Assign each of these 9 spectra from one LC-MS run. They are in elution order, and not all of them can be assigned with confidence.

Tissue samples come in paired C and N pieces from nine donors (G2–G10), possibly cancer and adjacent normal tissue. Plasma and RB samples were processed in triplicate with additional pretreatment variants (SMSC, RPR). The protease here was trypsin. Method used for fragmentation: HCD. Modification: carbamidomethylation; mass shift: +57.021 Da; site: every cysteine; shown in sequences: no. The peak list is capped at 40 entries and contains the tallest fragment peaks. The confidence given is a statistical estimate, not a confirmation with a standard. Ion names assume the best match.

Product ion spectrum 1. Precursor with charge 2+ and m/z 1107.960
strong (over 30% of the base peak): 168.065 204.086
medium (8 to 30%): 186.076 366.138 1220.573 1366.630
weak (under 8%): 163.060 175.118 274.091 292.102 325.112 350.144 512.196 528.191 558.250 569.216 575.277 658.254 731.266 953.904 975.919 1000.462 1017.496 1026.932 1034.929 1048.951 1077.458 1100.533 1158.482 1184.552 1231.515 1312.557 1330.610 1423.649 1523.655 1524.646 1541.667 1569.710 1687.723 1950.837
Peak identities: {"175.12": "y1+ +R", "1077.46": "b9+", "168.07": "ox HexNAc-2H2O", "186.08": "ox HexNAc-H2O", "204.09": "ox HexNAc", "366.14": "ox HexHexNAc", "512.20": "ox HexHexNAcFuc", "528.19": "ox Hex2HexNAc", "953.90": "Y3++", "1034.93": "Y4++", "1541.67": "Y1+", "1687.72": "Y1+Fuc+"}
Best candidate: QTPEYQNESSR carrying about 876 Da of N-glycan of unsettled composition
Reliability: fairly confident, 90%
Alternative assignments: none in contention

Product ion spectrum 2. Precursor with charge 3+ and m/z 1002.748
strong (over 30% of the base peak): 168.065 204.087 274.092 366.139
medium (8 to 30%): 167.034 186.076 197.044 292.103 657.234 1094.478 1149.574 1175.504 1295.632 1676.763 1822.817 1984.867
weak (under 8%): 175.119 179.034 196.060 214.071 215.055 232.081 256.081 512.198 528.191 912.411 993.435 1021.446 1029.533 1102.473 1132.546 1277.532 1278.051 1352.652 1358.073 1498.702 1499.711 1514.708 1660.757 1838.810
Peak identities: none made
Best candidate: no reliable match

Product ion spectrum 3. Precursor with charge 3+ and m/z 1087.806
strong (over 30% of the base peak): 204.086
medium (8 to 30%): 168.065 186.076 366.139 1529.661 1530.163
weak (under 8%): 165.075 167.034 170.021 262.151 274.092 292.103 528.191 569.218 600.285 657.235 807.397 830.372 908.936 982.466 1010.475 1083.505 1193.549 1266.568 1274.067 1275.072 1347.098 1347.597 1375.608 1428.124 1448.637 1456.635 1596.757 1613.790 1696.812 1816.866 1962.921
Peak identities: {"262.15": "y2+ +SR", "600.29": "y5+ +SHN", "830.37": "y7+ +TE", "168.07": "ox HexNAc-2H2O", "186.08": "ox HexNAc-H2O", "204.09": "ox HexNAc", "366.14": "ox HexHexNAc", "528.19": "ox Hex2HexNAc", "807.40": "Y0++", "908.94": "Y1++", "1010.48": "Y2++", "1083.51": "Y2+Fuc++", "1613.79": "Y0+", "1816.87": "Y1+", "1962.92": "Y1+Fuc+"}
Best candidate: EINSLNLTESHNSR plus an N-glycan near 1648 Da; its composition is open
Reliability: fairly confident, 90%
Alternative assignments: none in contention

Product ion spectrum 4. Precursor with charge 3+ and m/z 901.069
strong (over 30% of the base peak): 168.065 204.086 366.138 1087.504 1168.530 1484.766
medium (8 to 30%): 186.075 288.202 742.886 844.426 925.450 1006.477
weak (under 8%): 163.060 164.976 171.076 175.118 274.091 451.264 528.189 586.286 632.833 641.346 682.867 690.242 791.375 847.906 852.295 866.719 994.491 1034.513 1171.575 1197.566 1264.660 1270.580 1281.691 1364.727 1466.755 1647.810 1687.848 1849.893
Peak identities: {"175.12": "y1+ +R", "288.20": "y2+ +I", "451.26": "b4+", "994.49": "b10+", "168.07": "ox HexNAc-2H2O", "186.08": "ox HexNAc-H2O", "204.09": "ox HexNAc", "366.14": "ox HexHexNAc", "528.19": "ox Hex2HexNAc", "641.35": "Y0++", "742.89": "Y1++", "844.43": "Y2++", "925.45": "Y3++", "1006.48": "Y4++", "1087.50": "Y5++", "1281.69": "Y0+", "1484.77": "Y1+", "1687.85": "Y2+", "1849.89": "Y3+"}
Best candidate: ITVHGNGSLDIR with an N-glycan of about 1420 Da, composition not settled
Reliability: fairly confident, 90%
Alternative assignments: none in contention

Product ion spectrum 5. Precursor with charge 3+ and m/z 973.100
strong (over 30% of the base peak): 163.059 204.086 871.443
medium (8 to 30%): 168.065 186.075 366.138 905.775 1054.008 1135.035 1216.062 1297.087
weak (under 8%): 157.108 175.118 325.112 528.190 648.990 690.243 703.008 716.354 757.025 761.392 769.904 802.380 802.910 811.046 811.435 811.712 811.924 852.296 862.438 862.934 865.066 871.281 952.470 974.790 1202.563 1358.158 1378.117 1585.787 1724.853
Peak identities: none made
Best candidate: unidentified

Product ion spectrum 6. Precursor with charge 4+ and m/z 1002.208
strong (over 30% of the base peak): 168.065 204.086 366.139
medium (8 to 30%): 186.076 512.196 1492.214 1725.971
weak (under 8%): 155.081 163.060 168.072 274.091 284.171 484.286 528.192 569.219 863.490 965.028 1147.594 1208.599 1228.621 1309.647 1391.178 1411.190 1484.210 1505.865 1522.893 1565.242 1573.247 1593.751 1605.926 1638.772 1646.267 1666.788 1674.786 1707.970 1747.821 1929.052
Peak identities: none made
Best candidate: none found

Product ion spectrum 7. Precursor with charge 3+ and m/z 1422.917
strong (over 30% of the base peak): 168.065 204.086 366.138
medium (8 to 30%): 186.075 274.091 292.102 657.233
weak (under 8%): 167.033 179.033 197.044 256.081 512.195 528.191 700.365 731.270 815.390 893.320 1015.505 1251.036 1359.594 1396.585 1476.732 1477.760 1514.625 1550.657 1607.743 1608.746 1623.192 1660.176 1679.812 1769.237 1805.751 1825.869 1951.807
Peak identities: {"700.37": "y5+", "815.39": "y6+ +D", "1015.51": "y8+ +TV", "168.07": "ox HexNAc-2H2O", "186.08": "ox HexNAc-H2O", "204.09": "ox HexNAc", "274.09": "ox NeuAc-H2O", "292.10": "ox NeuAc", "366.14": "ox HexHexNAc", "512.20": "ox HexHexNAcFuc", "528.19": "ox Hex2HexNAc", "657.23": "ox HexHexNAcNeuAc", "1476.73": "Y0+", "1679.81": "Y1+", "1825.87": "Y1+Fuc+"}
Best candidate: YAN(HexNAc6Hex7Fuc1NeuAc1)ITVDYLYNK
Reliability: fairly confident, 90%
Alternative assignments: none in contention

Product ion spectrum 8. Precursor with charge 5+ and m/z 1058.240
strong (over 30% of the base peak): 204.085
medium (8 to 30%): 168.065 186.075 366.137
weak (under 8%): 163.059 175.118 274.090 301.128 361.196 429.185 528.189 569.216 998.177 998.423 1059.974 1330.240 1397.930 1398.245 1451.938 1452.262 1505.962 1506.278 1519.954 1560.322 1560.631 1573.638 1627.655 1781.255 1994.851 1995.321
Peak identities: none made
Best candidate: unassigned

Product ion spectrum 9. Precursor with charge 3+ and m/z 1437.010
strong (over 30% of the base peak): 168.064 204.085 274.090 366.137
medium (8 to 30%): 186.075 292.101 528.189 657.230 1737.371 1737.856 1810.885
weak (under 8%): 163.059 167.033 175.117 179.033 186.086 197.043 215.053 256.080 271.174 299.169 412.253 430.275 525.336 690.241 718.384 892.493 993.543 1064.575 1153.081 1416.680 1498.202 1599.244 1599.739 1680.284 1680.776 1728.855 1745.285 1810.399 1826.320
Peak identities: none made
Best candidate: unassigned